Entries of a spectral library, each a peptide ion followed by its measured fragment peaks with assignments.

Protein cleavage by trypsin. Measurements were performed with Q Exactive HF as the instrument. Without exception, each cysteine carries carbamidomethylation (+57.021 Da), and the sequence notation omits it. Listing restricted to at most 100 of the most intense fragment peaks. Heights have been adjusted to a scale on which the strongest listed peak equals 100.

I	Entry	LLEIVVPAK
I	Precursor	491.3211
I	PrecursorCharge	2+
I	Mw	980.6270
Peak m/z  Relative  Annotation
115.086  4
120.081  42
127.086  4
129.102  17  y1-H2O
130.086  6  y1-NH3
135.448  4
136.075  20
147.113  19  y1
169.097  5  int(PA)
175.119  28
176.800  4
181.045  4
185.165  5  int(IV-CO)
187.144  4
196.144  4
197.128  12  int(VP)
199.056  5
199.180  88  a2
201.123  6  y2-NH3
213.159  5  int(IV)
215.139  15  int(LE-CO)
218.149  4  y2
227.175  42  b2
235.108  6
243.133  21  int(LE)
265.105  6
269.868  4
297.192  4  y3-H2O
315.202  100  y3
329.102  15
342.202  22  int(EIV)
356.217  17  b3
371.128  6
373.149  17
414.270  15  y4
469.259  5
482.290  4
513.338  13  y5
587.388  6
592.307  4
626.422  16  y6
719.431  4
755.465  34  y7
Est. probability: 0.99

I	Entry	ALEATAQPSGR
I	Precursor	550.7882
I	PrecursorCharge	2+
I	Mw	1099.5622
Peak m/z  Relative  Annotation
112.087  9  imm. R-NH3
116.071  10
116.707  10
120.081  13
129.102  39
136.075  12
147.112  18
157.133  90  a2
159.076  10
167.055  10
169.133  75
173.092  11  int(AT)
175.119  94  y1
185.128  65  b2
197.128  12
216.056  20
225.042  12
239.094  50
244.165  12
261.157  10
272.171  66
299.061  15
337.186  9
416.225  100  y4
544.283  16  y5
615.318  59  y6
716.366  52  y7
718.343  13
787.405  69  y8
904.410  63
916.447  66  y9
1003.483  11
Est. probability: 0.99

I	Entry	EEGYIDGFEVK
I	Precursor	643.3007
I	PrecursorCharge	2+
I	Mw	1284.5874
Peak m/z  Relative  Annotation
101.071  4
102.055  8  a1
110.072  2
116.717  2
119.050  3
120.081  31  imm. F
129.066  7
129.102  24  y1-H2O
130.050  2
130.086  10  y1-NH3
136.076  100  imm. Y
141.066  2
143.118  2
147.113  13  y1
155.081  2
157.097  3
157.133  4
167.081  4
173.092  3
173.128  7
175.119  20
177.102  2  int(GF-CO)
183.076  6
185.128  3
185.164  4
187.071  14  int(EG)
187.108  2
193.097  25  int(GY-CO)
195.076  8
197.128  3
201.087  2
201.123  9  int(ID-CO)
205.097  3  int(GF)
212.103  3
213.087  14
215.139  3
217.082  2
221.092  4  int(GY)
223.071  2
228.135  2
229.118  8  int(ID)
231.098  24  a2
241.082  22  b2-H2O
242.150  3
244.093  11
244.128  2
246.181  14  y2
248.160  2
249.160  11
259.092  10  b2
263.102  2
279.133  3
286.139  2  int(IDG)
288.203  2
298.103  8  b3-H2O
303.336  11
313.187  3
316.113  4  b3
320.123  7  int(DGF)
334.139  7  int(GFE)
350.134  2  int(EGY)
353.183  2
357.213  3  y3-H2O
375.224  4  y3
403.196  3
415.160  3
433.171  30
449.166  14  int(DGFE)
451.182  2
461.165  9  b4-H2O
522.299  9
548.235  3
562.253  3
571.321  7
579.313  27  y5
581.377  3
599.387  8
622.322  2
676.332  2  y6-H2O
694.341  63  y6
759.400  4
767.422  2
807.423  51  y7
813.283  3
898.443  13
970.493  7  y8
1027.504  23  y9
1045.355  2
1084.501  2
Est. probability: 0.99

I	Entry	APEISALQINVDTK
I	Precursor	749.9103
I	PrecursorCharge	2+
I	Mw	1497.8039
Peak m/z  Relative  Annotation
101.071  6  imm. Q
102.055  6  imm. E
120.081  28
129.102  26  y1-H2O
136.075  9
141.102  41  a2
143.118  8
147.112  10  y1
169.097  50  b2
173.128  7  int(IS-CO)
175.119  30
185.164  5
197.127  6
199.107  20  int(PE-CO)
201.123  8  int(IS)
214.205  19
214.217  17
215.139  5
218.059  21
226.117  8
227.102  72  int(PE)
228.134  6  int(IN)
242.149  17  int(LQ)
248.160  36  y2
270.144  10  a3
272.159  5  int(ISA)
298.139  100  b3
312.191  5
313.186  7  int(ALQ)
340.187  35  int(PEI)
361.181  8
363.185  20  y3
367.160  6
376.439  5
383.228  26  a4
400.218  7  y7-H2O++
411.221  17  b4
462.254  8  y4
498.255  10  b5
576.297  36  y5
584.770  18
668.388  6
689.383  35  y6
714.385  6  y13++
800.410  8  y7-NH3
817.435  19  y7
930.521  24  y8
943.421  6
973.507  19
1001.561  35  y9
1030.526  19
1070.568  6  y10-H2O
1088.592  75  y10
1168.534  41
1201.679  26  y11
1330.705  18  y12
Est. probability: 0.99

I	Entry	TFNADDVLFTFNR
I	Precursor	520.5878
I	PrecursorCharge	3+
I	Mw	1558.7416
Peak m/z  Relative  Annotation
101.060  9
103.339  14
103.342  7
115.076  12
116.660  15
116.823  6
120.081  72  imm. F
120.966  7
123.081  19
126.980  7
129.337  7
132.733  14
133.086  21
139.075  8
142.045  7
152.372  11
167.055  12
169.086  17
176.716  11
177.112  9
181.122  10
183.102  10
203.174  8
205.776  7
207.397  12
221.128  36  a2
249.123  15  b2
298.654  10
299.062  22
300.062  32
318.330  9
345.976  11
401.882  8
416.142  13  int(NADD)
416.193  7  b4-H2O
421.326  8
434.206  8  b4
436.229  31  y3
503.304  8
537.277  55  y4
646.243  9  b6-H2O
664.258  13  b6
666.336  18  y5-H2O
684.346  100  y5
763.324  9  b7
797.431  22  y6
1285.338  8
Est. probability: 0.99

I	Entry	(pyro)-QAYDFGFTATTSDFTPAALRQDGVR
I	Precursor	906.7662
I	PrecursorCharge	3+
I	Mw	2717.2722
Peak m/z  Relative  Annotation
101.957  4
103.330  6
103.334  7
109.690  6
116.649  5
116.654  6
120.081  30  imm. F
129.102  9
132.725  7
136.076  34  imm. Y
152.362  6
159.092  5
169.260  4
169.758  6
170.930  5
173.128  5
175.119  17  y1
176.702  6
197.127  5
200.139  23
201.123  6
212.954  22
212.967  24
228.134  12
235.107  7
260.196  9
263.103  6
279.097  18
300.155  6
331.209  34  y3
337.516  5
346.139  21  b3
415.161  13
433.172  8  a4
461.166  57  b4
483.188  8  int(YDFG)
533.303  7
541.805  10  y10++
549.318  9
580.238  6  a5
608.233  16  b5
619.252  5
632.370  11
646.357  6
648.358  6
665.256  19  b6
665.866  25  y12++
723.874  6
745.454  5
766.892  10  y14++
767.396  11  y14++ M+1
792.938  7
801.402  5
817.412  7  y15++
817.916  13
821.441  6
832.490  24
867.941  19  y16++
868.442  35  y16++ M+1
894.961  7
903.457  24  y17++
903.961  38  y17++ M+1
945.475  7  y18-NH3++
945.573  8
953.983  35  y18++
954.486  85
1027.515  11  y19++
1028.022  30
1047.520  10  y20-NH3++
1049.571  11
1056.033  23  y20++
1056.530  100
1058.655  7
1130.063  11
1245.603  5
1300.046  5
1453.775  5
1568.790  14
1790.788  6
2349.984  10
2571.260  5
Est. probability: 0.99